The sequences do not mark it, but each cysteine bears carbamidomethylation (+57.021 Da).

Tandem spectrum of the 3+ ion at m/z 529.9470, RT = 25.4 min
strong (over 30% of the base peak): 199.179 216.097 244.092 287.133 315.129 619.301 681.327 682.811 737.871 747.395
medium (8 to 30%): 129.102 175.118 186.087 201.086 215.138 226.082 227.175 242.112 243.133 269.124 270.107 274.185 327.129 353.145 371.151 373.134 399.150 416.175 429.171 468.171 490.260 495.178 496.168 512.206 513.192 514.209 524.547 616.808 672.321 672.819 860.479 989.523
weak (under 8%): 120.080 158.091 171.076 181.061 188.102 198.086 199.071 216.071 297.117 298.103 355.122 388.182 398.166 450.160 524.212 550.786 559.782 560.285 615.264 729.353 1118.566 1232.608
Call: ILENEELKESEVR
Reliability: 99%
PTMs: none; Molecular formula: C67H114N18O26; Monoisotopic mass: 1586.8152 Da; Matched intensity: 40%; Bond coverage: 11 of 12; Measured neutral mass: 1586.819 Da; Specificity: one end was not made by the enzyme; Stretches of unproven order: S10-E11
Fragment annotation: 175.118: y1 | 274.185: y2 | 490.260: y4 | 619.301: y5 | 747.395: y6 | 860.479: y7 | 989.523: y8 | 1118.566: y9 | 559.782: y9(2+) | 1232.608: y10 | 616.808: y10(2+) | 681.327: y11(2+) | 737.871: y12(2+) | 227.175: b2 | 158.091: y1-NH3 | 550.786: y9-H2O(2+) | 672.321: y11-H2O(2+) | 672.819: y11-NH3(2+) | 729.353: y12-NH3(2+) | 199.179: a2 | 355.122: int ENE-H2O | 373.134: int ENE | 560.285: y9(2+) M+1

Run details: The origin of the sample is Caenorhabditis elegans. Sample conditions: material: embryos; treatment: heat stress (26 °C); extract: GFP-Trap immunoprecipitation. The peptides come from proteins digested with trypsin. Mass spectrometer Orbitrap Exploris 480, fragmentation HCD.